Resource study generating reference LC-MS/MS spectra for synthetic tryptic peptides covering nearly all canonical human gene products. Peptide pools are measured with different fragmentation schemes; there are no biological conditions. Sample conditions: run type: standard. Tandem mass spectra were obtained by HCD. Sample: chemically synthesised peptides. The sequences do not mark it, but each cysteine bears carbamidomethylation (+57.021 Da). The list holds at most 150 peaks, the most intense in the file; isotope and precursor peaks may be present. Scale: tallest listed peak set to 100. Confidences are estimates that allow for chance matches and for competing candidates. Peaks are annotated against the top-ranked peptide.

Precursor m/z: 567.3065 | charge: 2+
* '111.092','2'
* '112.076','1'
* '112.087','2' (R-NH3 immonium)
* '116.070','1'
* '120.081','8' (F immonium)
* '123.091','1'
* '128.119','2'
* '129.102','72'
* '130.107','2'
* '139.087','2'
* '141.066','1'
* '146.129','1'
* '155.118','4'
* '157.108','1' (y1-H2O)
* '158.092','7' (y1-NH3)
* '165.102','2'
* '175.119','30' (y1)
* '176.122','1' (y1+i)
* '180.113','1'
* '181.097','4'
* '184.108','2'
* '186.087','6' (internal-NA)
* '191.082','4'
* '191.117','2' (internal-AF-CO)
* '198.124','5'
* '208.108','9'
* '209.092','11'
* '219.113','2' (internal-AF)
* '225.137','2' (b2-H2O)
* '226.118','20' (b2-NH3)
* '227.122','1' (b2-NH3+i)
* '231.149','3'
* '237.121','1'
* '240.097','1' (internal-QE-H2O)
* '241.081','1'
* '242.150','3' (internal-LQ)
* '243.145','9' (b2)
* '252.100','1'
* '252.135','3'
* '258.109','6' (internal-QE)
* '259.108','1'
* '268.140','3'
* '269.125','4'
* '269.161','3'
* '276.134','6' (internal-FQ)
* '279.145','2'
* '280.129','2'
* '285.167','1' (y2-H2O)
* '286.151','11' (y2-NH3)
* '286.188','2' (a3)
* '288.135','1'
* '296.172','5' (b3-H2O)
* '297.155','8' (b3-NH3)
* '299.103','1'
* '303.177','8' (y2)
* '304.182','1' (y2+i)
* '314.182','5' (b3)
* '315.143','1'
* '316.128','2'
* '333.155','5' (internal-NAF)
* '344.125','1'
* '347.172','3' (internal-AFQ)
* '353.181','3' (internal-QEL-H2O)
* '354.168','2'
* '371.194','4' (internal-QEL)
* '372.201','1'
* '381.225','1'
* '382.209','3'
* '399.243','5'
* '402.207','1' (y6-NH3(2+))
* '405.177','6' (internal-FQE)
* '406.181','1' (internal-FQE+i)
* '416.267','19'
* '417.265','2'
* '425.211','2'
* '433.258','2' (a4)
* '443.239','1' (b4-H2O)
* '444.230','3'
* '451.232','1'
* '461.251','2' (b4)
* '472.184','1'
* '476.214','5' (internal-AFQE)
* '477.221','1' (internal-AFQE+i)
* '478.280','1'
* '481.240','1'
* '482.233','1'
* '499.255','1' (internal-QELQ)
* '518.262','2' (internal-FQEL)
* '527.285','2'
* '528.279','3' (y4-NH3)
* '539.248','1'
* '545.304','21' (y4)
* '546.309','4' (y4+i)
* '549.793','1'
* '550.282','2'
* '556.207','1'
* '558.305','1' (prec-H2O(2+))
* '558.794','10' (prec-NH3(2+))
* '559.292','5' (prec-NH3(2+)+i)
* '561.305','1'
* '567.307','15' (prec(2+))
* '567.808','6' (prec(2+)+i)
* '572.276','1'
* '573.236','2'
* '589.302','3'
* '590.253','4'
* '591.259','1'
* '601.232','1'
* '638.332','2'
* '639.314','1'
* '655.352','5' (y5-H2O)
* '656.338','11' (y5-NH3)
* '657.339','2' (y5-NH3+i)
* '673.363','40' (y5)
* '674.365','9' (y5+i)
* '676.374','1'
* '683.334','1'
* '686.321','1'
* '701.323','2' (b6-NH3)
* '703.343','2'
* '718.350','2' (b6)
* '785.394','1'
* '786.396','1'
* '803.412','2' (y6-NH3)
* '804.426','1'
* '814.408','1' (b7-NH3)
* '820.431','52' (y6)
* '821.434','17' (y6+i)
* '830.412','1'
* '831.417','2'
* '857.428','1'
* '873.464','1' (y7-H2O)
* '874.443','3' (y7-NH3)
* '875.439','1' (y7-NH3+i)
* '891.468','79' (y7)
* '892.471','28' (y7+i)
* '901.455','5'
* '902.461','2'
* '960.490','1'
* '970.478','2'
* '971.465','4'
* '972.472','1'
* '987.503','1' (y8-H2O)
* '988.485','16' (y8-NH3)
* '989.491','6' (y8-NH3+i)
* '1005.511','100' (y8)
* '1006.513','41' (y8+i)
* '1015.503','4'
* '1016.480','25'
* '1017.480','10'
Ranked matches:
#1 KNAFQELQR - 99%
Calculated monoisotopic mass: 1132.5989 Da
Precursor neutral mass: 1132.598 Da
Stretches of unproven order: none